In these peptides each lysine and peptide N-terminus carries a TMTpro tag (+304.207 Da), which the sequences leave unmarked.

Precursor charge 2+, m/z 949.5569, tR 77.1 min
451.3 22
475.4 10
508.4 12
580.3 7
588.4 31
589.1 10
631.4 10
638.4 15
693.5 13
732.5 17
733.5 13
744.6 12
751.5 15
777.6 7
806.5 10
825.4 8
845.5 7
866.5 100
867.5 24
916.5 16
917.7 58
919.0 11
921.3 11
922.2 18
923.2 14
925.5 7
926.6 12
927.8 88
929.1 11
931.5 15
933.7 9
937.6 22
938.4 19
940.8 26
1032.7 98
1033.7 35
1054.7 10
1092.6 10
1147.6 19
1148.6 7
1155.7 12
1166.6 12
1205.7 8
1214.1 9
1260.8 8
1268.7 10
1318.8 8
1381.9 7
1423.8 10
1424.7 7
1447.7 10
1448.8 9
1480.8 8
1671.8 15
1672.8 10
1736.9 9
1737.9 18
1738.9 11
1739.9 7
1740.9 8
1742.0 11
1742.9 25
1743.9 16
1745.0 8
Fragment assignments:
y1: 451.3
y2: 580.3
y3: 693.5
y4: 806.5
y6: 1032.7
y7: 1147.6
y8: 1260.8
y9: 1423.8
b2: 475.4
b3: 638.4
b4: 751.5
b5: 866.5
b7: 1092.6
b8: 1205.7
b9: 1318.8
b10: 1447.7
precursor-H2O^2: 940.8
b5 isotope: 867.5
y6 isotope: 1033.7
y7 isotope: 1148.6
y9 isotope: 1424.7
b10 isotope: 1448.8
What it could be:
1. GIYIDPEILEK | 0.99
Elemental formula: C76[13C]14H146N14[15N]4O25
Monoisotopic mass: 1897.1058 Da
Intensity explained: 42%
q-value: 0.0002
Neutral mass: 1897.099 Da
Order not shown by the fragments: G1-I2, P6-E7

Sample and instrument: Derived from Homo sapiens. HEK293T cells were subjected to Torin1 treatment or withdrawal of single amino acids, and newly synthesized proteins were labelled with azidohomoalanine, enriched on streptavidin and quantified by TMTpro 16plex. Digestion of the proteins employed trypsin. Spectra were acquired by CID fragmentation; the instrument was Orbitrap Fusion Lumos. MS2 resolution: low (0.5 m/z tolerance).